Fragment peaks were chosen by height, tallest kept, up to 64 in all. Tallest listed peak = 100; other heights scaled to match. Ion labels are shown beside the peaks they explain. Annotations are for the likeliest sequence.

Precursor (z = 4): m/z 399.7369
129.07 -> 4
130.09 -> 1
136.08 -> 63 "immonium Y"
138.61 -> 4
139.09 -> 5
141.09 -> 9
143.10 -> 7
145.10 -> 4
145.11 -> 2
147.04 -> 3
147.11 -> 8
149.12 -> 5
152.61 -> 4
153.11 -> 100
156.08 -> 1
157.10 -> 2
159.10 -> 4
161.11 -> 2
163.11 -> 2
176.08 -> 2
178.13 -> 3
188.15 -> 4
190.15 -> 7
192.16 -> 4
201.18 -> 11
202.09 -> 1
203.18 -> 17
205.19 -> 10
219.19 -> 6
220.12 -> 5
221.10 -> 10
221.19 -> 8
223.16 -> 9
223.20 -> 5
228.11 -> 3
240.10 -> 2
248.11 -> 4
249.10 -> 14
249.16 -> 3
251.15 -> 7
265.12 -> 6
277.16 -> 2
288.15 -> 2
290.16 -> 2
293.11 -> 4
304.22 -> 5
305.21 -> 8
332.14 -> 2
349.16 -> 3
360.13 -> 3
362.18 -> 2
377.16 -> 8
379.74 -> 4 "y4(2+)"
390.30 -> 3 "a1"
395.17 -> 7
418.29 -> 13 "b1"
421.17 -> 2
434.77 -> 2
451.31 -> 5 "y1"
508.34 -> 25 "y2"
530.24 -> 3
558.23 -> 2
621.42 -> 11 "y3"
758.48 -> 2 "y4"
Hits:
1. (+304.21)-LYEQHLGK(+304.21)	very high, 98%
Modifications: an iTRAQ 8-plex tag on the N-terminus and an iTRAQ 8-plex tag on K8; Elemental formula: C59[13C]14H118N18[15N]2O19; Calculated monoisotopic mass: 1594.9293 Da; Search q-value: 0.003

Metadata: Derived from Sus scrofa domesticus. Sample conditions: run type: fraction series; strain: Duroc x Landrace x Large White crossbred; material: longissimus dorsi skeletal muscle; multiplexed diets: control (1.31% lysine), lysine deficiency (0.83% lysine), lysine rescue, pooled reference; fraction: 14. The protein sample was treated with trypsin for digestion. Peptides were fragmented with HCD and the spectra were recorded on Orbitrap Fusion.